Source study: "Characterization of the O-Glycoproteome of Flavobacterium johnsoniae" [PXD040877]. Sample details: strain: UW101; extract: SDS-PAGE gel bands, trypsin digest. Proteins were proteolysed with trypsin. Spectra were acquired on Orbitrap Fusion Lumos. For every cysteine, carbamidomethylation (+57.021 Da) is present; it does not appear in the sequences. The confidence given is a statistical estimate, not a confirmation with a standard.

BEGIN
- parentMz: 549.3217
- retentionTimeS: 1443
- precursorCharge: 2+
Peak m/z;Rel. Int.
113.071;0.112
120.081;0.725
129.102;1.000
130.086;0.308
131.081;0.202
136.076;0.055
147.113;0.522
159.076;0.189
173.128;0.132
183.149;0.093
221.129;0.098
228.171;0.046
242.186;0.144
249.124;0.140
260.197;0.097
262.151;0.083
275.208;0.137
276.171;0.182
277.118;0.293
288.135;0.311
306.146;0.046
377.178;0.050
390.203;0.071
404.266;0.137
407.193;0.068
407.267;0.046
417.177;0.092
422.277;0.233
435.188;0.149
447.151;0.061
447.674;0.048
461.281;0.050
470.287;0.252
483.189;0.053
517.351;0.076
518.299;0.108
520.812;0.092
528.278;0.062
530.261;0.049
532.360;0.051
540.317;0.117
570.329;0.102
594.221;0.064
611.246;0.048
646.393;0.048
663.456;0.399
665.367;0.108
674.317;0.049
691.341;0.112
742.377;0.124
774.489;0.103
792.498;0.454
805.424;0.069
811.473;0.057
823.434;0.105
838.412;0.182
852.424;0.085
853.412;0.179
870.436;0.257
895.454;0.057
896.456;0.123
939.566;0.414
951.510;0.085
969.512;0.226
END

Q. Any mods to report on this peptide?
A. The answer is no.

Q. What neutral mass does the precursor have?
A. By the relation M = (m/z − 1.00728) × 2, M is 1096.629 Da.

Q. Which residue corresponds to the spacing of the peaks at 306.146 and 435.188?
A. The gap amounts to 129.042; the matching residue is glutamate (E) at residue mass 129.043.

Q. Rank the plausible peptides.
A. GTFEIKFKK 0.99

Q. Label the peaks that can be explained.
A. 147.113 (y1), 275.208 (y2), 422.277 (y3), 663.456 (y5), 792.498 (y6), 939.566 (y7), 470.287 (y7²⁺), 520.812 (y8²⁺), 159.076 (b2), 306.146 (b3), 435.188 (b4), 823.434 (b7), 129.102 (y1-H2O), 130.086 (y1-NH3), 404.266 (y3-H2O), 532.360 (y4-H2O), 774.489 (y6-H2O), 461.281 (y7-H2O²⁺), 288.135 (b3-H2O), 417.177 (b4-H2O), 530.261 (b5-H2O), 805.424 (b7-H2O), 131.081 (a2), 407.193 (a4), 540.317 (parent-H2O²⁺), 221.129 (int. TF-CO), 242.186 (int. IK), 249.124 (int. TF), 276.171 (int. KF), 277.118 (int. FE), 390.203 (int. FEI), 517.351 (int. IKFK), 518.299 (int. FEIK), 120.081 (imm. F)
Probably co-isolated: KVQGDYFIK [z=2] - 228.171 (b2), 260.197 (y2), 407.267 (y3), 528.278 (b5), 570.329 (y4), 691.341 (b6), 742.377 (y6), 838.412 (b7), 870.436 (y7), 969.512 (y8)